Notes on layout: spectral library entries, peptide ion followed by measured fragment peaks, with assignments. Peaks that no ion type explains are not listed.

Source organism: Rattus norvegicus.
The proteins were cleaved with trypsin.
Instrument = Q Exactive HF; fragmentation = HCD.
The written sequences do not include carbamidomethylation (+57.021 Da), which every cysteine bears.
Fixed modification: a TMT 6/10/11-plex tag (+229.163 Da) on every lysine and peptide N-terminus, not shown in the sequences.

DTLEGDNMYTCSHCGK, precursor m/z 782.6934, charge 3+
- 104.053	261 imm(M)
- 110.072	407 imm(H)
- 133.043	96 imm(C(cam))
- 136.076	475 imm(Y)
- 225.098	57 SH internal
- 230.171	304 intact tag
- 265.118	48 YT internal
- 287.098	84 GDN internal
- 345.197	167 b1
- 365.697	335 y4++
- 376.276	208 y1
- 409.214	126 y5++
- 433.298	600 y2
- 446.243	63 b2
- 489.230	177 y6++
- 539.753	206 y7++
- 559.331	171 b3
- 593.329	1000 y3
- 621.287	140 y8++
- 686.807	63 y9++
- 688.374	248 b4
- 730.387	412 y4
- 743.819	48 y10++
- 745.397	65 b5
- 817.416	355 y5
- 860.421	402 b6
- 868.369	67 b13-H2O++
- 877.373	65 b13++
- 974.464	543 b7
- 977.452	222 y6
- 1078.502	330 y7
- 1105.505	464 b8
- 1241.566	123 y8
- 1268.568	175 b9
- 1351.599	64 b10-H2O
- 1369.615	66 b10
Estimated probability: 99%

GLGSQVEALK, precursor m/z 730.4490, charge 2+
- 230.171	1000 intact tag
- 287.192	113 b1
- 376.276	839 y1
- 400.276	190 b2
- 457.297	103 b3
- 489.361	193 y2
- 544.333	89 b4
- 560.398	218 y3
- 672.389	162 b5
- 689.437	179 y4
- 721.930	204 precursor-NH3++
- 771.455	182 b6
- 788.506	120 y5
- 900.500	224 b7
- 971.537	211 b8
- 1060.624	201 y8
- 1084.613	150 b9
Estimated probability: 99%

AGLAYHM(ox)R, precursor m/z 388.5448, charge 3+
- 104.053	35 imm(M)
- 110.072	1000 imm(H)
- 112.087	89 imm(R-NH3)
- 136.076	776 imm(Y)
- 158.093	74 y1-NH3
- 175.119	486 y1
- 198.111	264 y3-CH4SO++
- 230.111	79 y3++
- 230.171	260 intact tag
- 258.156	282 y2-CH4SO
- 273.213	26 a1
- 279.643	87 y4-CH4SO++
- 301.131	46 YH internal
- 301.208	61 b1
- 311.643	33 y4++
- 322.152	70 y2
- 330.234	29 a2
- 358.229	427 b2
- 367.212	189 precursor-CH4SO+++
- 395.215	467 y3-CH4SO
- 443.320	194 a3
- 459.214	135 y3
- 471.314	631 b3
- 514.356	83 a4
- 542.351	542 b4
- 558.279	260 y4-CH4SO
- 629.315	89 y5-CH4SO
- 677.420	59 a5
- 705.414	125 b5
Estimated probability: 99%

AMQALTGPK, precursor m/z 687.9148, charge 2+
- 230.171	1000 intact tag
- 273.214	98 a1
- 301.208	139 b1
- 376.276	368 y1
- 432.248	100 b2
- 473.329	290 y2
- 530.352	185 y3
- 560.308	155 b3
- 631.393	146 y4
- 678.902	192 precursor-H2O++
- 798.495	79 y6-NH3
- 815.522	88 y6
- 845.476	157 b6
- 902.489	56 b7
- 943.585	69 y7
- 1074.629	68 y8
Estimated probability: 99%

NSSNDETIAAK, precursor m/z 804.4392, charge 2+
- 230.171	843 intact tag
- 316.220	85 a1
- 344.215	412 b1
- 376.276	658 y1
- 403.252	79 a2
- 431.246	197 b2
- 447.314	562 y2
- 518.277	107 b3
- 518.352	627 y3
- 631.438	141 y4
- 632.321	144 b4
- 732.486	242 y5
- 747.347	762 b5
- 795.436	388 precursor-H2O++
- 795.927	1000 precursor-NH3++
- 861.527	514 y6
- 876.389	196 b6
- 976.554	84 y7
- 977.427	254 b7
- 1090.525	303 b8
- 1161.575	297 b9
- 1177.633	146 y9
- 1232.598	236 b10
- 1264.672	166 y10
Estimated probability: 99%